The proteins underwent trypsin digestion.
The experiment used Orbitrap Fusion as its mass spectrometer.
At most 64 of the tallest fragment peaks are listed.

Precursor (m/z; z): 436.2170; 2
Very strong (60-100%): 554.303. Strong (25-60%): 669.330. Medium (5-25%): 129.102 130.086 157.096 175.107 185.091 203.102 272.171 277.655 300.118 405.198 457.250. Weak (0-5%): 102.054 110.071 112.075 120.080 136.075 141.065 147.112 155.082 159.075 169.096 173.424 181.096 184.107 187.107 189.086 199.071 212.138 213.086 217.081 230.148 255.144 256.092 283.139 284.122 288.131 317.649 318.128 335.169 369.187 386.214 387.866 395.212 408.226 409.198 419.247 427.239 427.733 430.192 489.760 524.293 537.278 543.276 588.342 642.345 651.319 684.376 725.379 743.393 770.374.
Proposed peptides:
  TTDPANPR (99%)
Mods: none; Molecular formula: C35H58N12O14; Calculated monoisotopic mass: 870.4195 Da; Matched intensity: 71%; Bond coverage: 6 of 7; Precursor neutral mass: 870.419 Da; Stretches of unproven order: P7-R8
Fragment annotation: 554.303 [y5], 669.330 [y6], 277.655 [y5^2], 175.107 [a2], 185.091 [b2-H2O], 203.102 [b2], 300.118 [b3-H2O], 272.171 [y2], 457.250 [y4], 386.214 [y3], 255.144 [y2-NH3], 318.128 [b3], 335.169 [y6^2], 283.139 [int(PAN)], 537.278 [y5-NH3], 217.081 [int(TD)], 369.187 [y3-NH3], 770.374 [y7], 189.086 [int(TD-CO)], 169.096 [int(PA)], 199.071 [int(TD-H2O)], 651.319 [y6-H2O], 284.122 [int(DPA)], 213.086 [int(DP)]